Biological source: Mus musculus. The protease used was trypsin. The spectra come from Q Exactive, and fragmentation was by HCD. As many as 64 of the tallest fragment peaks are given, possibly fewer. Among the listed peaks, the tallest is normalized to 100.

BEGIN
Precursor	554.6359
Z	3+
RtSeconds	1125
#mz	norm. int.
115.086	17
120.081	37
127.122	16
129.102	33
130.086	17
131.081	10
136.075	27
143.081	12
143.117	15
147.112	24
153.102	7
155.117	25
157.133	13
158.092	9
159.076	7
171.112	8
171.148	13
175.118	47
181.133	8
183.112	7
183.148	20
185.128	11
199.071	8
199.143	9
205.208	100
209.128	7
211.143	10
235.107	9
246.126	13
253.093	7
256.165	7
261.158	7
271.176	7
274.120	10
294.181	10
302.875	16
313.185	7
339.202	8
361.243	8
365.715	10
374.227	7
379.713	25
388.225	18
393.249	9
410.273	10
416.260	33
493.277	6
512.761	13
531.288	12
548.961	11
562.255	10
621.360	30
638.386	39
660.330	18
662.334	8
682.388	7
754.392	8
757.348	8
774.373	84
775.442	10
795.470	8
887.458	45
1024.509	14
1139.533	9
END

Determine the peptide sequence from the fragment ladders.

The neutral mass calculated from the precursor m/z 554.6359 and charge 3+ is 1660.886 Da.

The y series goes from the C-terminus, and its starting value is water plus a proton (19.018):
y1 175.118: +156.100 = R
y3 416.260: +241.142 = a gap that fits L/I + Q (order open)
y4 531.288: +115.028 = D
y5 660.330: +129.042 = E
y6 774.373: +114.043 = N
y7 887.458: +113.085 = L/I
y8 1024.509: +137.051 = H
y9 1139.533: +115.024 = D
What is left from the last y ion to MH+: 522.36 = a gap that this step does not resolve

The b series is read from the N-terminus and starts from a proton (1.007):
b1 155.117: +154.110 = K with the terminal +26.02
b(n) 410.273: +255.156 = a gap that fits R + V (order open)
b(n) 638.386: +228.113 = a gap that fits D + L/I, or E + V, or M + P (order open)
b(n) 775.442: +137.056 = H

Across the two ladders, b 410.273 to the complement of y 1139.533: 113.09 = L/I

Together the steps give (+26.02)-K[255.156 Da]LDHLNED[241.142 Da]R, with each open stretch written as its mass. Any L could be I.

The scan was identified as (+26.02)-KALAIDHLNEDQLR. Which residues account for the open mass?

The gap of 255.156 is ALA, calculated 255.158.
The gap of 241.142 is QL, calculated 241.143.
Whole peptide: calculated 1660.890 Da, measured 1660.886.

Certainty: 90%
Marked peaks: 127.12 = a1; 155.12 = b1; 157.13 = internal-AL-28; 158.09 = y1-17; 175.12 = y1; 185.13 = internal-AL; 209.13 = b2-17; 253.09 = internal-DH; 256.17 = internal-ALA; 271.18 = y2-17; 379.71 = b7-17(2+); 388.23 = b7(2+); 393.25 = b4-17; 410.27 = b4; 416.26 = y3; 493.28 = b9-17(2+); 512.76 = y8(2+); 531.29 = y4; 548.96 = precursor-17(3+); 621.36 = b6-17; 638.39 = b6; 660.33 = y5; 662.33 = y11(2+); 754.39 = y13(2+); 757.35 = y6-17; 774.37 = y6; 775.44 = b7; 887.46 = y7; 1024.51 = y8; 1139.53 = y9